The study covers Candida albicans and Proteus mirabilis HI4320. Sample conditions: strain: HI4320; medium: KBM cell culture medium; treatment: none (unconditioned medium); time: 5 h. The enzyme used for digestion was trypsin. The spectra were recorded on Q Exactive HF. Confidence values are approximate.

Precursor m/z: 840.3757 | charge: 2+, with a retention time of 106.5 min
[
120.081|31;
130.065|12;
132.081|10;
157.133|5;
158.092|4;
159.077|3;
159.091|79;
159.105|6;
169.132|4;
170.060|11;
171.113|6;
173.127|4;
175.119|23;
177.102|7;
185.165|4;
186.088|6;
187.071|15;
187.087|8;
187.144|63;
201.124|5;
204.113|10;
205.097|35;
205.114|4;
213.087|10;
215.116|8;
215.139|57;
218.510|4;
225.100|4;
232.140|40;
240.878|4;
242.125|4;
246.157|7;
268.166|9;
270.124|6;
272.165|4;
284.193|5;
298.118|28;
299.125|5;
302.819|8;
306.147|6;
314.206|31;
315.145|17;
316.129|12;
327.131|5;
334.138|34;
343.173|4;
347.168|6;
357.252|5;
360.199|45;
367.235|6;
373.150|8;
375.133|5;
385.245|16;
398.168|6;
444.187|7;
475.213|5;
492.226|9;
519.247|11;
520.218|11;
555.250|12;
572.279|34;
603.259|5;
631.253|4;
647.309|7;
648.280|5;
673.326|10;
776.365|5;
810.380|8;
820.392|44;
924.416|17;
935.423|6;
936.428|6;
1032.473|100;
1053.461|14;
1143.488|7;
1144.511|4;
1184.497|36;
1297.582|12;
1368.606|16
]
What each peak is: 175.119 (y1), 246.157 (y2), 360.199 (y3), 572.279 (y5), 673.326 (y6), 820.392 (y7), 935.423 (y8), 1032.473 (y9), 205.097 (b2), 334.138 (b3), 520.218 (b4), 648.280 (b5), 158.092 (y1-17), 343.173 (y3-17), 555.250 (y5-17), 187.087 (b2-18), 316.129 (b3-18), 631.253 (b5-17), 177.102 (a2), 306.147 (a3), 492.226 (a4), 159.077 (int GE-28), 186.088 (int NA), 187.071 (int GE), 213.087 (int PD), 315.145 (int WQ), 327.131 (int PDN), 373.150 (int GEW), 398.168 (int PDNA), 444.187 (int EWQ), 120.081 (imm(F)), 159.091 (imm(W)), 936.428 (y8 isotope)
Possible identities: {"FGEWQPDFTPDNAR": 0.99}
Modifications: none
Molecular formula: C76H102N20O24
Calculated monoisotopic mass: 1678.7376 Da
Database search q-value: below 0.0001
Protein's organism: Proteus mirabilis
Measured neutral mass: 1678.737 Da
Residues the ladder does not order: F1-G2, P10-D11